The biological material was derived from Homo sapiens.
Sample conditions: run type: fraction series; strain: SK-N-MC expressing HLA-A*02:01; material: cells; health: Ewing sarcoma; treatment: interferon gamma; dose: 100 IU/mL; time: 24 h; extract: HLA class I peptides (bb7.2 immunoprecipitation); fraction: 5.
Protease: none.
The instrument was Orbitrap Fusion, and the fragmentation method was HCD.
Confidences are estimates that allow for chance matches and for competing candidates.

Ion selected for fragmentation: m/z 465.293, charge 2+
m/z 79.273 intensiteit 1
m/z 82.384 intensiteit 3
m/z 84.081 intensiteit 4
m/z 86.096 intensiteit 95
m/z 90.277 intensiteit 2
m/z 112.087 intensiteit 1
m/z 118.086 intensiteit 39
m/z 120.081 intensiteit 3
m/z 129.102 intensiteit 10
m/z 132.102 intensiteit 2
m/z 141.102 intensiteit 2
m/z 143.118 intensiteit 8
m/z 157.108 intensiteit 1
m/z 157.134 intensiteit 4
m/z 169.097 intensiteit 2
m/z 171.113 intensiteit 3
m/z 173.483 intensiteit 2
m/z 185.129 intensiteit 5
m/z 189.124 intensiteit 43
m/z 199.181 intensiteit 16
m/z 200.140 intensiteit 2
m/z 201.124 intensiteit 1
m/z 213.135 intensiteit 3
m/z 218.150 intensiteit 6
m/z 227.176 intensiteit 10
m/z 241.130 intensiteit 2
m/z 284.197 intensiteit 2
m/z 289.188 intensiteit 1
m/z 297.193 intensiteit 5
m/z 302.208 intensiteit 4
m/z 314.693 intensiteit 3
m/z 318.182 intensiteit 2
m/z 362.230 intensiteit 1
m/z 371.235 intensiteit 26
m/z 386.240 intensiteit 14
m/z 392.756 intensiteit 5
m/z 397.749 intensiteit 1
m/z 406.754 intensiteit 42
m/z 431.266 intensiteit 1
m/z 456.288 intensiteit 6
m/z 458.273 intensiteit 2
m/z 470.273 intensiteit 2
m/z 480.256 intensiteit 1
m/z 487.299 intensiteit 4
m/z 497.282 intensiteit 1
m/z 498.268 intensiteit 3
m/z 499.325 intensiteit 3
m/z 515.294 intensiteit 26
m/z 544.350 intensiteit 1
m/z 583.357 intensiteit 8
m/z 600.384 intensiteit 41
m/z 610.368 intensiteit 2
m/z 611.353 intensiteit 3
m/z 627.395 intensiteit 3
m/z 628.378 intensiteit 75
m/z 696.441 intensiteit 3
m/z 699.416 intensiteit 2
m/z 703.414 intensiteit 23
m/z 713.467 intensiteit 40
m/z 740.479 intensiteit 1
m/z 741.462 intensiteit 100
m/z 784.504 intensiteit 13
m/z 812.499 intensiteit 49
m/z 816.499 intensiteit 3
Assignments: {"immonium L/I": 86.096, "immonium R-NH3": 112.087, "y1": 118.086, "int(LA-CO)": 157.134, "y2-H2O": 171.113, "int(LA)": 185.129, "y2": 189.124, "int(LL-CO)": 199.181, "int(LS)": 201.124, "int(LL)": 227.176, "b2-NH3": 241.130, "y3-H2O": 284.197, "y3": 302.208, "b6(2+)": 314.693, "b7-H2O(2+)": 362.230, "b8-H2O(2+)": 397.749, "b8(2+)": 406.754, "precursor-H2O(2+)": 456.288, "b4": 458.273, "a5": 487.299, "b5-H2O": 497.282, "b5-NH3": 498.268, "b5": 515.294, "a6": 600.384, "b6-H2O": 610.368, "b6-NH3": 611.353, "b6": 628.378, "a7": 713.467, "b7": 741.462, "a8": 784.504, "b8": 812.499}
Peptide call: RTLSGLLAV, very strong, 99%
PTMs: none | Elemental formula: C41H76N12O12 | Calculated monoisotopic mass: 928.5706 Da | Matched intensity: 81% | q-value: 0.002 | From protein: TRPM8 channel-associated factor 1 (TCAF1, Q9Y4C2) | Location: 308-316 | Species: Homo sapiens | Order taken from the database: R1-S4